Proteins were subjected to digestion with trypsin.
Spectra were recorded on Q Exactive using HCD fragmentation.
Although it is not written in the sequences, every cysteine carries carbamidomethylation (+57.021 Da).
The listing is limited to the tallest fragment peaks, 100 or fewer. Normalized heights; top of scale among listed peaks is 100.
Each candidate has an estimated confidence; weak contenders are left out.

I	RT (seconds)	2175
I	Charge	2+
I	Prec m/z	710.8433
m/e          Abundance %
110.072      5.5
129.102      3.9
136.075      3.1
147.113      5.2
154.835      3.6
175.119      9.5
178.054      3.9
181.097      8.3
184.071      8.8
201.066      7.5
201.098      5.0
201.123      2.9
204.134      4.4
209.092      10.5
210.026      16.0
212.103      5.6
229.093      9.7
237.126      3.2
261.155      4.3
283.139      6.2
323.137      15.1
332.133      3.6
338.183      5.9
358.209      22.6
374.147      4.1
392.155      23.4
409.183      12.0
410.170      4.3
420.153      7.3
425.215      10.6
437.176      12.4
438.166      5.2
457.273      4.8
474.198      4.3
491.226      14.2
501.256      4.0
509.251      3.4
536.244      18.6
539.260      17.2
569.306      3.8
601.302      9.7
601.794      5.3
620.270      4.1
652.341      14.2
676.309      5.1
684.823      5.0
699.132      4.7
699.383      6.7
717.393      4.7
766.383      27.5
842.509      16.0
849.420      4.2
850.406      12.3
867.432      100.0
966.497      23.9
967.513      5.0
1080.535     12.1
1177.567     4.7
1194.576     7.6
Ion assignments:
175.119: y1+
338.183: y2+
425.215: y3+
539.260: y4+
652.341: y5+
766.383: y6+
867.432: y7+
966.497: y8+
1080.535: y9+
1194.576: y10+
849.420: y7-H2O+
850.406: y7-NH3+
1177.567: y10-NH3+
209.092: b2-H2O+
323.137: b3-H2O+
437.176: b4-H2O+
438.166: b4-NH3+
536.244: b5-H2O+
201.098: internal NN-CO
201.123: internal VT
212.103: internal PN
229.093: internal NN
136.075: imm(Y)
Rank 1: EPNNVTNLNSYR (high)
Calculated mass: 1419.6743 Da
Explained intensity: 57%